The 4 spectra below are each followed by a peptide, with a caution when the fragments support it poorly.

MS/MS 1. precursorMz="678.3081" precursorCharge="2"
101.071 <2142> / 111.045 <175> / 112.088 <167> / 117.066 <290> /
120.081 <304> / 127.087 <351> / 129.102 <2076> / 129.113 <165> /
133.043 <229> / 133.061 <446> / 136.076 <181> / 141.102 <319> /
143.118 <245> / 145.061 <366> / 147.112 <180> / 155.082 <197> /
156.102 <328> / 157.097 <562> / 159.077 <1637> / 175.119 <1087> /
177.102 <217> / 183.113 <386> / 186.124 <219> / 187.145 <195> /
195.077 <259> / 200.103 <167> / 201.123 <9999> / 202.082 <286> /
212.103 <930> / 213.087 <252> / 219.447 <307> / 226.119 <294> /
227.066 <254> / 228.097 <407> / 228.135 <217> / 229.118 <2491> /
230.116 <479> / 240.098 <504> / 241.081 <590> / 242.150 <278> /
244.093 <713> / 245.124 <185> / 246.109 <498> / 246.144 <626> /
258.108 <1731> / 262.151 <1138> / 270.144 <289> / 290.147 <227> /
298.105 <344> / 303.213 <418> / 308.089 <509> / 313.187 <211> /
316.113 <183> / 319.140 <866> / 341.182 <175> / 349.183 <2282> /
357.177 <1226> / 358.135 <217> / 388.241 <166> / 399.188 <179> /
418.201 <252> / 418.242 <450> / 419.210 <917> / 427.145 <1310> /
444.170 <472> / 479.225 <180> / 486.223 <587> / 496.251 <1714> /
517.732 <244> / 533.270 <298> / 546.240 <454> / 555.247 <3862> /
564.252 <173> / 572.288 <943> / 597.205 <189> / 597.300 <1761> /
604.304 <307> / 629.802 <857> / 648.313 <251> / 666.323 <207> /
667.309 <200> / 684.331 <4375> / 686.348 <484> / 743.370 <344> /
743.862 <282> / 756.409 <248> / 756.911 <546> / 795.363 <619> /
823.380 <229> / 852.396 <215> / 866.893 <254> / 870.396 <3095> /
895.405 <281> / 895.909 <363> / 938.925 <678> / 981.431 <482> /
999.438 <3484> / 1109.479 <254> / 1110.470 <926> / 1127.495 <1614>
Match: DIQEE[Carbamidomethyl]STFSSR, good, 90%
Mods: carbamidomethylation on E5 | Calculated monoisotopic mass: 1354.6001 Da | Order not fixed by the main ion series: D1-I2
Peaks accounted for: 175.12 y1+, 262.15 y2+, 349.18 y3+, 496.25 y4+, 597.30 y5+, 684.33 y6+, 870.40 y7+, 999.44 y8+, 1127.50 y9+, 564.25 y9++, 229.12 b2+, 357.18 b3+, 486.22 b4+, 245.12 y2-NH3+, 479.23 y4-NH3+, 290.15 y5-H2O++, 666.32 y6-H2O+, 667.31 y6-NH3+, 981.43 y8-H2O+, 1109.48 y9-H2O+, 1110.47 y9-NH3+, 555.25 y9-H2O++, 201.12 a2+, 230.12 int. QE-CO, 240.10 int. QE-H2O, 242.15 int. IQ, 258.11 int. QE, 298.11 int. EE[Carbamidomethyl]-H2O, 316.11 int. EE[Carbamidomethyl], 444.17 int. QEE[Carbamidomethyl], 101.07 imm. Q, 112.09 imm. R-NH3, 120.08 imm. F, 129.11 imm. R

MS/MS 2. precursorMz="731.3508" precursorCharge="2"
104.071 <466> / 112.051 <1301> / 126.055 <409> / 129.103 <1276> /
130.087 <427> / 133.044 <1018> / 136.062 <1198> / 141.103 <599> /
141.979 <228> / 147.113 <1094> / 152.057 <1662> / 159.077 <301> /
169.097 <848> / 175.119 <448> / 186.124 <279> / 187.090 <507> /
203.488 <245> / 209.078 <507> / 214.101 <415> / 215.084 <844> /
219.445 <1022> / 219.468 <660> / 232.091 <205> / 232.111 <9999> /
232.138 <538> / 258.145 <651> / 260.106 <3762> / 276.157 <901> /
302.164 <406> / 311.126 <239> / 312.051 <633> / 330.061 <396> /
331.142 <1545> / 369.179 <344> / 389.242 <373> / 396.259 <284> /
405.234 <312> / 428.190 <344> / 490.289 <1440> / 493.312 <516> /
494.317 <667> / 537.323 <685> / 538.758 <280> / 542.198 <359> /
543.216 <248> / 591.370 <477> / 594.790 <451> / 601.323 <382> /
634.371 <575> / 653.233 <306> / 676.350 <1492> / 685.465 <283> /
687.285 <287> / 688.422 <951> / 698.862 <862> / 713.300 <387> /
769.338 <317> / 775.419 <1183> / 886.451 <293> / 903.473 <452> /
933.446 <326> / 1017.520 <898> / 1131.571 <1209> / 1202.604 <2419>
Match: C[Carbamidomethyl]VANNQVE[Carbamidomethyl]TLEK, good, 90%
Mods: carbamidomethylation on C1 and carbamidomethylation on E8 | Calculated monoisotopic mass: 1460.6929 Da | Order not fixed by the main ion series: C1-V2
Peaks accounted for: 147.11 y1+, 276.16 y2+, 389.24 y3+, 490.29 y4+, 676.35 y5+, 775.42 y6+, 903.47 y7+, 1017.52 y8+, 1131.57 y9+, 1202.60 y10+, 260.11 b2+, 331.14 b3+, 687.29 b6+, 129.10 y1-H2O+, 130.09 y1-NH3+, 258.15 y2-H2O+, 886.45 y7-NH3+, 542.20 b5-NH3+, 769.34 b7-NH3+, 133.04 a1+, 232.11 a2+, 428.19 int. ANNQ

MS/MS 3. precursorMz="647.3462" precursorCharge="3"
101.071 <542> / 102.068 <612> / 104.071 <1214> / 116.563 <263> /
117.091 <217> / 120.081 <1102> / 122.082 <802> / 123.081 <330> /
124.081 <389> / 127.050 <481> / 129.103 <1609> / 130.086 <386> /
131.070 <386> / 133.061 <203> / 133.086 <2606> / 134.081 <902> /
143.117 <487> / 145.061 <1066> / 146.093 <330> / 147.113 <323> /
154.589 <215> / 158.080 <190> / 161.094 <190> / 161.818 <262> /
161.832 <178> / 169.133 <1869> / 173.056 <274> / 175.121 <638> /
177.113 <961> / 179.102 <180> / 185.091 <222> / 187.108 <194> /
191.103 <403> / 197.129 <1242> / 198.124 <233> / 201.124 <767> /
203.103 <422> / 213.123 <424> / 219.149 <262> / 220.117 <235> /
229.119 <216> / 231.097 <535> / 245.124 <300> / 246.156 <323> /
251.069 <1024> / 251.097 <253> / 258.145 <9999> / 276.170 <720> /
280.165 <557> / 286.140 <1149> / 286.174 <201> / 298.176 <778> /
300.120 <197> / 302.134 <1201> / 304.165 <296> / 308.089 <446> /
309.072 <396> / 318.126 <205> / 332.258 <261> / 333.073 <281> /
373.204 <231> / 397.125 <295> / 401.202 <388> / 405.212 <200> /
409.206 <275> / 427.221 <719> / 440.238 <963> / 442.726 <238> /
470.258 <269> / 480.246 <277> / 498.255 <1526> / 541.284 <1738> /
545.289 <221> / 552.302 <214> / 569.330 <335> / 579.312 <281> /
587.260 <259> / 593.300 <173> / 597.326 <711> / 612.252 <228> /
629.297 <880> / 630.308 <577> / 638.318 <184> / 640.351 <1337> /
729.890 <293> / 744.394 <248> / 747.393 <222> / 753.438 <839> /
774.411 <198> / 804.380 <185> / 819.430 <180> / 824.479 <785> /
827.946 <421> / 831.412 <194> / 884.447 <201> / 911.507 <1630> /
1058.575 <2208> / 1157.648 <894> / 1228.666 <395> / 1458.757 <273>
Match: [Carbamidomethyl]-DLPVTEAVFSALVTGHAR, fair, 65%; or D[Carbamidomethyl]LPVTEAVFSALVTGHAR, speculative, 20%
Localization is not certain.
Peaks accounted for, assuming the first: 175.12 y1+, 246.16 y2+, 440.24 y4+, 541.28 y5+, 640.35 y6+, 753.44 y7+, 824.48 y8+, 911.51 y9+, 1058.58 y10+, 1157.65 y11+, 1228.67 y12+, 1458.76 y14+, 729.89 y14++, 827.95 y16++, 552.30 y16+++, 173.06 b1+, 286.14 b2+, 819.43 y16-NH3++, 145.06 a1+, 258.15 a2+, 169.13 int. PV-CO, 197.13 int. PV, 201.12 int. VT, 203.10 int. TE-CO, 231.10 int. TE, 280.17 int. PVT-H2O, 298.18 int. PVT, 302.13 int. TEA, 401.20 int. VTEA, 405.21 int. AVFS, 427.22 int. PVTE, 498.26 int. PVTEA, 597.33 int. PVTEAV, 120.08 imm. F

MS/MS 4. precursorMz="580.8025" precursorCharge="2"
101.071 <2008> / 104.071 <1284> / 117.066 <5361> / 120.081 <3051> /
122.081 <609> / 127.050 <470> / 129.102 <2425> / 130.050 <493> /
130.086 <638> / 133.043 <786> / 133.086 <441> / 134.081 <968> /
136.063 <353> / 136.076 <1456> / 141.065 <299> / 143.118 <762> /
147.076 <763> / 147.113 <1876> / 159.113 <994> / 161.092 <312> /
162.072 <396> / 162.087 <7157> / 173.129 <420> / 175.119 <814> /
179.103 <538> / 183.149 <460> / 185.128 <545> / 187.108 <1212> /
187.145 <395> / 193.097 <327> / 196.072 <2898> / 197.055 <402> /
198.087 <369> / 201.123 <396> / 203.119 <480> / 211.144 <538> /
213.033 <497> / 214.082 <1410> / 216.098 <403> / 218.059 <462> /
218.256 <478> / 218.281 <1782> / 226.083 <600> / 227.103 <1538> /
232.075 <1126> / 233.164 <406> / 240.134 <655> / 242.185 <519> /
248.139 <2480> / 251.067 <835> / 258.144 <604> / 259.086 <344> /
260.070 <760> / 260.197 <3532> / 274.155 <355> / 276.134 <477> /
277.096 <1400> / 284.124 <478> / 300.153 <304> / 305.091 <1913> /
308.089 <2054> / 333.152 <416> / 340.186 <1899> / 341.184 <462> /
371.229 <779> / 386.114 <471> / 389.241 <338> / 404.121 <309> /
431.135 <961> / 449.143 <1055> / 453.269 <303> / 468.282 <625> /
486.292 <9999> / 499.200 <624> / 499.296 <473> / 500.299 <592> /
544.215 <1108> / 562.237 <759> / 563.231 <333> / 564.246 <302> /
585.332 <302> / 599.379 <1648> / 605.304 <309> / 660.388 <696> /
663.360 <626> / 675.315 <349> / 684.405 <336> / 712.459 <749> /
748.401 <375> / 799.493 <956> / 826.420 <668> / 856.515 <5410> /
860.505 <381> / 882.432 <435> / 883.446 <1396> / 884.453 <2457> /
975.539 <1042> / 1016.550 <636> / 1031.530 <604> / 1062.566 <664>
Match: [Carbamidomethyl]-SC[Carbamidomethyl]GSLLPELK, good, 85%
Mods: carbamidomethylation on the N-terminus and carbamidomethylation on C2 | Calculated monoisotopic mass: 1159.5907 Da | Order not fixed by the main ion series: none
Peaks accounted for: 147.11 y1+, 260.20 y2+, 389.24 y3+, 486.29 y4+, 599.38 y5+, 712.46 y6+, 799.49 y7+, 856.52 y8+, 1016.55 y9+, 305.09 b2+, 449.14 b4+, 562.24 b5+, 675.32 b6+, 129.10 y1-H2O+, 130.09 y1-NH3+, 242.19 y2-H2O+, 371.23 y3-H2O+, 468.28 y4-H2O+, 431.14 b4-H2O+, 544.22 b5-H2O+, 117.07 a1+, 277.10 a2+, 240.13 int. GSL-H2O, 258.14 int. GSL, 340.19 int. LPE, 453.27 int. LLPE, 133.04 imm. C(cam)

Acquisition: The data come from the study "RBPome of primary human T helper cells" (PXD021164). Organism(s): Homo sapiens. Enzyme: trypsin. The spectra come from Q Exactive HF, and fragmentation was by HCD.